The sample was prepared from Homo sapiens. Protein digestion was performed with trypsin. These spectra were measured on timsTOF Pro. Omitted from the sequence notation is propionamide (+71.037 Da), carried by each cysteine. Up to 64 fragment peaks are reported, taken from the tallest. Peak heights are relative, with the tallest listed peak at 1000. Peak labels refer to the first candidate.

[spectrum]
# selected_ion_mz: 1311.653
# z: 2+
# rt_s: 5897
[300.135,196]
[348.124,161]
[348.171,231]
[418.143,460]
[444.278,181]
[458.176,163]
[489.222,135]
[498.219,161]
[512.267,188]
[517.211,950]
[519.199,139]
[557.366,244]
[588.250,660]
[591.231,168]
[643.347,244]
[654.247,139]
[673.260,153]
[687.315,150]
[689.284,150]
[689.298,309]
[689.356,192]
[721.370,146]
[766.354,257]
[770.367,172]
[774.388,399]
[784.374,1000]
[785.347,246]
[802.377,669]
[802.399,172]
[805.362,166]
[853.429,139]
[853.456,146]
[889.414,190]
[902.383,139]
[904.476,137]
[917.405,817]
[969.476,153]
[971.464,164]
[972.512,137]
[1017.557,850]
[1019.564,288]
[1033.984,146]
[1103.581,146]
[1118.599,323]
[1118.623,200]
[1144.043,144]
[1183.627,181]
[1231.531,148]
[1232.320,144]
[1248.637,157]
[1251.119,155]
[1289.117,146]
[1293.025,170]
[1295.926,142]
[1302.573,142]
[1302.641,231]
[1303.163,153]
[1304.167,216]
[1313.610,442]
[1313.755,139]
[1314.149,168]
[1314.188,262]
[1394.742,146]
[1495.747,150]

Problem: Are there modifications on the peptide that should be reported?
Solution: Negative.

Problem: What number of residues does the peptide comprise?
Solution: Residues: 23.

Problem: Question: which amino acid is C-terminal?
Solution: Lysine (K)

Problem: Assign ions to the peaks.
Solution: {"y4": 444.278, "y5": 557.366, "y9": 1017.557, "y10": 1118.599, "y12": 1394.742, "y13": 1495.747, "y15(2+)": 853.456, "b3": 418.143, "b4": 517.211, "b5": 588.250, "b6": 689.298, "b7": 802.377, "b8": 917.405, "y12-NH3(2+)": 689.356, "b7-H2O": 784.374, "b7-NH3": 785.347, "a8": 889.414, "precursor-H2O(2+)": 1302.641, "precursor-NH3(2+)": 1303.163}

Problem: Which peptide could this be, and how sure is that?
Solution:
- CENVATLDPITFETPESFISLPK (confident)

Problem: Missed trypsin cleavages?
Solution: No, none.